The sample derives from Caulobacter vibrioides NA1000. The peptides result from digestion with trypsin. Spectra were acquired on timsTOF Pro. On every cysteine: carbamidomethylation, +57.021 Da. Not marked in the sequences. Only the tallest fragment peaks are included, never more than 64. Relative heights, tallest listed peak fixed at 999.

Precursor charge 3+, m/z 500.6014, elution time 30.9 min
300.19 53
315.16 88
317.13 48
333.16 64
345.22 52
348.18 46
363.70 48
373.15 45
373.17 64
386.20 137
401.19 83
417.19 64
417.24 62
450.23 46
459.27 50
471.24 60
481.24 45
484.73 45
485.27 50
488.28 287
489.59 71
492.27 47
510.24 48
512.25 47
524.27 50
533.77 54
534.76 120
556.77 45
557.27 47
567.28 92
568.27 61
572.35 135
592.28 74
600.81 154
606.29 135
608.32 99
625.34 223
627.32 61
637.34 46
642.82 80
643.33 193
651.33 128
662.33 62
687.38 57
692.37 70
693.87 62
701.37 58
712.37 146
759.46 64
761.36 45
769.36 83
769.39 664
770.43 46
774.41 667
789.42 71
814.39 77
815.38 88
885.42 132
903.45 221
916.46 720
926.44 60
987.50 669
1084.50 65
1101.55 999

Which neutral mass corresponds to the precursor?
Neutral mass = 3 × (m/z − 1.00728) = 1498.782 Da.

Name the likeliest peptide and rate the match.
VVTVNAFGSHAELR [very strong]

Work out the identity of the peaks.
y3: 417.24
y4: 488.28
y5: 625.34
y6: 712.37
y7: 769.39
y8: 916.46
y9: 987.50
y10: 1101.55
y11++: 600.81
y12++: 651.33
b3: 300.19
y5-NH3: 608.32
y6-NH3++: 348.18
y12-NH3++: 642.82
b8-H2O: 770.43
b11-NH3++: 533.77
internal NAF: 333.16
internal TVNA: 386.20

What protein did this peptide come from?
Quinone oxidoreductase (CCNA_01640, A0A0H3C737), residues 83 to 96.

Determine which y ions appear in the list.
y3, y4, y5, y6, y7, y8, y9, y10, y11 and y12.

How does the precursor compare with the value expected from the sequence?
By calculation the m/z is 500.6037, which means an error of -4.6 ppm.

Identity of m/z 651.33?
You are looking at y12++ at m/z 651.33, which corresponds to the last 12 residues (TVNAFGSHAELR), charge 2+.